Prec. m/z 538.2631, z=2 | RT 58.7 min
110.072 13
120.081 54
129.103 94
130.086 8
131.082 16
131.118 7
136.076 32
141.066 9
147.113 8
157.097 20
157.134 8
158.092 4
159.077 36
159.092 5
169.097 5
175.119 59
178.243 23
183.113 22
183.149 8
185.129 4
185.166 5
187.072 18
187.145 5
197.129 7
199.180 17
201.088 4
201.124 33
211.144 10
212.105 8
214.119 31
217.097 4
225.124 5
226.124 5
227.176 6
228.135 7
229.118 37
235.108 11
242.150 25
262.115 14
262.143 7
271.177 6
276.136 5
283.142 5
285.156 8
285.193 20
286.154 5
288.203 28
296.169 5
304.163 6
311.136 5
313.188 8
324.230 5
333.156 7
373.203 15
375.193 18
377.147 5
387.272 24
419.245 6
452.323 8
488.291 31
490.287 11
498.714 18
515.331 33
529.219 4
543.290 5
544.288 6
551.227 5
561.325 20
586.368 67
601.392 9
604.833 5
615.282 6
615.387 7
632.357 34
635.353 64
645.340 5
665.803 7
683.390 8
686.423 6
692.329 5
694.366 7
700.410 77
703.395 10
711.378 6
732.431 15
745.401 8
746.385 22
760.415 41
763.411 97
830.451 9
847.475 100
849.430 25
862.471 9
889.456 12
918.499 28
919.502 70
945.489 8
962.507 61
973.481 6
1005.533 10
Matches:
1. DAEGAAAAMLR (very high, 99%)
Modifications: none
Molecular formula: C43H74N14O16S
Theoretical neutral mass: 1074.5128 Da
Precursor error: -1.1 ppm
Share of listed intensity explained: 16%
Backbone bonds with an ion: 9 of 10
Observed mass: 1074.512 Da
Order not shown by the fragments: D1-A2
Annotated peaks: [(158.092, "y1-NH3"), (159.077, "a2"), (175.119, "y1"), (187.072, "b2"), (271.177, "y2-NH3"), (288.203, "y2"), (419.245, "y3"), (490.287, "y4"), (544.288, "y5-NH3"), (561.325, "y5"), (632.357, "y6"), (703.395, "y7"), (760.415, "y8"), (889.456, "y9")]
Likely interfering peptide: LDFNAQVIR (2+, m/z 538.30): b2 229.118, y3 387.272, y4 515.331, y5 586.368, y6 700.410, y7 847.475, y8 962.507

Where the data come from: Sample origin: Moorella thermoacetica ATCC 39073. The sample: strain: ATCC 39073. The proteins underwent trypsin digestion. Spectra from Orbitrap Fusion Lumos, fragmentation method HCD.